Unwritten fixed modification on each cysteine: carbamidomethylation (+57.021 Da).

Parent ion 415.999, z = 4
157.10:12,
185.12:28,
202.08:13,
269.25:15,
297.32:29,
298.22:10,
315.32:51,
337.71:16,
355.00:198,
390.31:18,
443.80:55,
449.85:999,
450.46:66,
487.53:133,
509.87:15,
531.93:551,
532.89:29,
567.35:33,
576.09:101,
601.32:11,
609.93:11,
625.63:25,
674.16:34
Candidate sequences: {"NSIPVSPVRPKPIEK": "90%"}
PTMs: none
Monoisotopic mass: 1659.9672 Da
Matched intensity: 80%
Source protein: SH3 and PX domain-containing protein 2A (SH3PXD2A, Q5TCZ1)
Measured neutral mass: 1659.967 Da
Residues whose order the peaks leave open: N1-S2, P7-K15
Explained peaks: 185.12 (b(2)-NH3) | 297.32 (b(3)-H2O) | 315.32 (b(3)) | 449.85 (y(12)³⁺) | 487.53 (y(13)³⁺) | 531.93 (y(9)²⁺) | 576.09 (y(10)²⁺) | 625.63 (y(11)²⁺) | 674.16 (y(12)²⁺)

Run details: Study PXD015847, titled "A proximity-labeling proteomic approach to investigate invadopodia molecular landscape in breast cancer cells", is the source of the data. Sample organism: Homo sapiens. Experimental condition: strain: MDA-MB-231; material: cells; extract: avidin pulldown of biotinylated proteins. Protease used: trypsin. Note that the instrument was LTQ Orbitrap Velos. Fragments were measured at unit resolution, so match them within 0.5 m/z.